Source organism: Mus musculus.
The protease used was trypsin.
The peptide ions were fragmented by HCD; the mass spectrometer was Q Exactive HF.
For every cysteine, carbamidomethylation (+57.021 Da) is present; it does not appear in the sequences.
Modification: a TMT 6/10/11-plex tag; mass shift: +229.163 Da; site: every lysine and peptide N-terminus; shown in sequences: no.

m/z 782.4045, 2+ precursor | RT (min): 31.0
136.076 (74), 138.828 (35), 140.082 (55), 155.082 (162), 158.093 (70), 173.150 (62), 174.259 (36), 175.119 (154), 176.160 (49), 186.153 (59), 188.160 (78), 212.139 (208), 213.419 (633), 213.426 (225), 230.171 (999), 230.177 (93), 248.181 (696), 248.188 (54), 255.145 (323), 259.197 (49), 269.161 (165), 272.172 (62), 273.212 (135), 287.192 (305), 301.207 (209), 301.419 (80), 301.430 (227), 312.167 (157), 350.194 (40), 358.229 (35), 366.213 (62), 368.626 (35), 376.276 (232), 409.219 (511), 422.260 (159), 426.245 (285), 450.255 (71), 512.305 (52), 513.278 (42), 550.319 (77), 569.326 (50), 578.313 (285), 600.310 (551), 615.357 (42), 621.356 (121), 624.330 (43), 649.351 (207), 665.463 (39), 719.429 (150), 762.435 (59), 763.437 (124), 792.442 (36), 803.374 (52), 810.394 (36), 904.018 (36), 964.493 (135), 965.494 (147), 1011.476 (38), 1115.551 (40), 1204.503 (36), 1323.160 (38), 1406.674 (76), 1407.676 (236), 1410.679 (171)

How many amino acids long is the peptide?
Peptide length = 13 residues.

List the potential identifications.
#1 GYQALSDSSPGPR, probability 0.99

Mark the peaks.
m/z 136.08: Y immonium
m/z 158.09: y1-NH3
m/z 175.12: y1
m/z 230.17: intact tag
m/z 255.15: y2-NH3
m/z 259.20: a1
m/z 272.17: y2
m/z 287.19: b1
m/z 312.17: y3-NH3
m/z 409.22: y4-NH3
m/z 422.26: a2
m/z 426.25: y4
m/z 450.26: b2
m/z 513.28: y5
m/z 550.32: a3
m/z 578.31: b3
m/z 600.31: y6
m/z 621.36: a4
m/z 649.35: b4
m/z 762.44: b5
m/z 964.49: b7
m/z 965.49: b7 iso1

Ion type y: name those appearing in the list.
y1, y2, y4, y5 and y6.

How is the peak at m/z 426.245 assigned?
Peak m/z 426.245 -> y4: the last 4 residues (PGPR), charge 1+.

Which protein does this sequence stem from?
Semaphorin-4B (Sema4b, Q62179), residues 772 to 784.